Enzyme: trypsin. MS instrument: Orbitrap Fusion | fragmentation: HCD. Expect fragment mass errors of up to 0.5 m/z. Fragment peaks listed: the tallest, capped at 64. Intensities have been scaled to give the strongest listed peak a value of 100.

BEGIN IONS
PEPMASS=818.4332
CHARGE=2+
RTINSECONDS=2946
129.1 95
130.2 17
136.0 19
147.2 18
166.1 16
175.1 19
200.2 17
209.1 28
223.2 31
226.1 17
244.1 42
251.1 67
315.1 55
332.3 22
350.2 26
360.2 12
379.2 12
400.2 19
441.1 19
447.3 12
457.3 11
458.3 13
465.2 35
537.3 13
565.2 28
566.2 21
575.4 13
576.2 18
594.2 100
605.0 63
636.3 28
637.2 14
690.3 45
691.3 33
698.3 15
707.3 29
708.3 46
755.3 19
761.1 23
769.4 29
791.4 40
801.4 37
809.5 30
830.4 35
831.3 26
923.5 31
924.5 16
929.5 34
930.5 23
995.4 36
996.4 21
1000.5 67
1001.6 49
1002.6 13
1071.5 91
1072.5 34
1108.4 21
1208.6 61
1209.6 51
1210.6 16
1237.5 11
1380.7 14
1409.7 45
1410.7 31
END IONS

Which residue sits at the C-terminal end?
R (arginine).

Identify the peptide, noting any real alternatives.
DGAAIHAAVSAIAQNAR - confident

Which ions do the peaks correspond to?
| m/z | ion |
|---|---|
| 175.1 | y1 |
| 360.2 | y3 |
| 830.4 | y8 |
| 929.5 | y9 |
| 465.2 | y9^2 |
| 1000.5 | y10 |
| 1071.5 | y11 |
| 1208.6 | y12 |
| 605.0 | y12^2 |
| 761.1 | y16^2 |
| 244.1 | b3 |
| 315.1 | b4 |
| 565.2 | b6 |
| 636.3 | b7 |
| 707.3 | b8 |
| 447.3 | b10^2 |
| 226.1 | b3-H2O |
| 400.2 | a5 |
| 537.3 | a6 |
| 809.5 | precursor-H2O^2 |
| 637.2 | b7 13C |
| 930.5 | y9 13C |
| 1001.6 | y10 13C |
| 1072.5 | y11 13C |
| 1209.6 | y12 13C |

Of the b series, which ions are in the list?
b3, b4, b6, b7, b8 and b10.

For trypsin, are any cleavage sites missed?
No site was missed.